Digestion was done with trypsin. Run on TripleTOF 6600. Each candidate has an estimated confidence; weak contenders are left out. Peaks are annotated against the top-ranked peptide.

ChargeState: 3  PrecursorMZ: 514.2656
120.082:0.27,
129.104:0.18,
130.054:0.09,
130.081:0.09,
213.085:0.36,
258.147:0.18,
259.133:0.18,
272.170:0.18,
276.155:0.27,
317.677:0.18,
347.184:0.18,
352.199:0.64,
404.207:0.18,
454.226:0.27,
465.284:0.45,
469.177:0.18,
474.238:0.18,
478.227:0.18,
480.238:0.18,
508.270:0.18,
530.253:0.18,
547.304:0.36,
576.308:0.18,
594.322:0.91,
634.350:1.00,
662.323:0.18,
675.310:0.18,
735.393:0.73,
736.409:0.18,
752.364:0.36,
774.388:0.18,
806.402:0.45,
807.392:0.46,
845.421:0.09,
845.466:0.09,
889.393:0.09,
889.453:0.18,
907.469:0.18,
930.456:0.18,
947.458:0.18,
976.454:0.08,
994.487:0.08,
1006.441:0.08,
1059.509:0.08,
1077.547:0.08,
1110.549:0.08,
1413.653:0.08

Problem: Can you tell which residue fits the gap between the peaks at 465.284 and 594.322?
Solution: The residue mass of glutamate (E) is 129.043, which matches the gap of 129.038.

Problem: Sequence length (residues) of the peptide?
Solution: 14 residues in total.

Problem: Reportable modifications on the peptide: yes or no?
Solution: No, there is none to report.

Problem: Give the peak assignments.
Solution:
276.16  y2 +EK
547.30  y5 +TVA
634.35  y6 +S
317.68  y6^2+
735.39  y7 +T
947.46  y9 +PD
474.24  y9^2+
352.20  b3 +LTH
465.28  b4 +I
594.32  b5 +E
806.40  b7 +PD
907.47  b8 +T
454.23  b8^2+
994.49  b9 +S
129.10  y1-18
258.15  y2-18
259.13  y2-17
930.46  y9-17
530.25  y10-17^2+
576.31  b5-18
889.45  b8-18
508.27  parent-18^3+

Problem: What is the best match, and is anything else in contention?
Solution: LTHIEPDTSTVAEK (0.99)

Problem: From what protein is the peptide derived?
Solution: 65-kDa microtubule-associated protein 6 (LOC101491448, A0A1S2Y201), residues 340 to 353.